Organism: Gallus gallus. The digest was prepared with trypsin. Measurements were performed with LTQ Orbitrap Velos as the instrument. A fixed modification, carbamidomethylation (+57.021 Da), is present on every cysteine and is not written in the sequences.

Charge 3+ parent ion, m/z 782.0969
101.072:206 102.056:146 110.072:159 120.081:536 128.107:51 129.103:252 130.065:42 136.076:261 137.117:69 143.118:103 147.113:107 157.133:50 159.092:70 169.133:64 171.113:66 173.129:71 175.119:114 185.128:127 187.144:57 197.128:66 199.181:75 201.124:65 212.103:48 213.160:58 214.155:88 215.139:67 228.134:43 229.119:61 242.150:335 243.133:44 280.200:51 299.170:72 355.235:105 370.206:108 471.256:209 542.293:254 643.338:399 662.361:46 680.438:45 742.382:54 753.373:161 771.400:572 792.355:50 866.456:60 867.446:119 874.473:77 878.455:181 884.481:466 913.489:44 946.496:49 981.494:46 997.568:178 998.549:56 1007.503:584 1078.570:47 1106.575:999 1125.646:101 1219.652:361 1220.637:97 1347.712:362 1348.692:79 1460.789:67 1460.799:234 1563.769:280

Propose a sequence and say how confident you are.
R(+10.01)IPVASEDEVLQLLQTATANR(+10.01) [0.99]

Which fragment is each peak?
101.072 immonium Q, 102.056 immonium E, 143.118 internal VA-CO, 169.133 internal PV-CO, 171.113 internal VA, 185.128 y1, 197.128 internal PV, 201.124 internal EV-CO, 213.160 internal VL, 214.155 internal LQ-CO, 229.119 internal EV, 242.150 internal LQ, 280.200 b2, 299.170 y2, 355.235 internal LQL, 370.206 y3, 471.256 y4, 542.293 y5, 643.338 y6, 771.400 y7, 867.446 y8-NH3, 878.455 b8, 884.481 y8, 997.568 y9, 1007.503 b9, 1078.570 a10, 1106.575 b10, 1219.652 b11, 1347.712 b12, 1460.799 b13

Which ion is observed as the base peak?
m/z: 1106.575 | Ion: b10 | Description: the first 10 residues (RIPVASEDEV), charge 1+

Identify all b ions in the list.
b2, b8, b9, b10, b11, b12 and b13.